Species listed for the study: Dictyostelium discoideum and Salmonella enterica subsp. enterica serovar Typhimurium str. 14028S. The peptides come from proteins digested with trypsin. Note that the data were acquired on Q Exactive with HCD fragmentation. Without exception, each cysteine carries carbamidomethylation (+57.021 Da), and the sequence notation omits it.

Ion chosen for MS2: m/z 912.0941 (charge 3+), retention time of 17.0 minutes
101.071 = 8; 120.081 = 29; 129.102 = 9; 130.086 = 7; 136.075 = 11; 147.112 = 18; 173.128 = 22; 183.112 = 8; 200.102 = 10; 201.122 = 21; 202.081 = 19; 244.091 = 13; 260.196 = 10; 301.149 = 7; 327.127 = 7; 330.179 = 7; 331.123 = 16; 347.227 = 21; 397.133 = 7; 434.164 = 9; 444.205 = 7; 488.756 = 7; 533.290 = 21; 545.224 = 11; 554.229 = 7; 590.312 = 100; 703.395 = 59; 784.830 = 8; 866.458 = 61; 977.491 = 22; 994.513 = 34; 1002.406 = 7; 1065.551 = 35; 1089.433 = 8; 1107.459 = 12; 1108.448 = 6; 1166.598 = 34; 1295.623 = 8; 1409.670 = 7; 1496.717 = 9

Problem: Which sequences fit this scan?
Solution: VTFGNDESSTSISNETAQYIGGESLK
Certainty: 99%
Lower-ranked matches: n/a

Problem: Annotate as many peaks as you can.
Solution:
101.071  Imm-Q
120.081  Imm-F
129.102  y1-H2O
130.086  y1-NH3
136.075  Imm-Y
147.112  y1
173.128  a2
183.112  b2-H2O
200.102  internal-AQ
201.122  b2
202.081  internal-SN
244.091  internal-NE
260.196  y2
301.149  internal-TAQ
330.179  b3-H2O
331.123  internal-SNE
347.227  y3
434.164  internal-FGND
444.205  internal-ISNE
488.756  y9-H2O 2+
533.290  y5
590.312  y6
703.395  y7
866.458  y8
977.491  y9-NH3
994.513  y9
1065.551  y10
1107.459  b11-H2O
1166.598  y11
1496.717  y14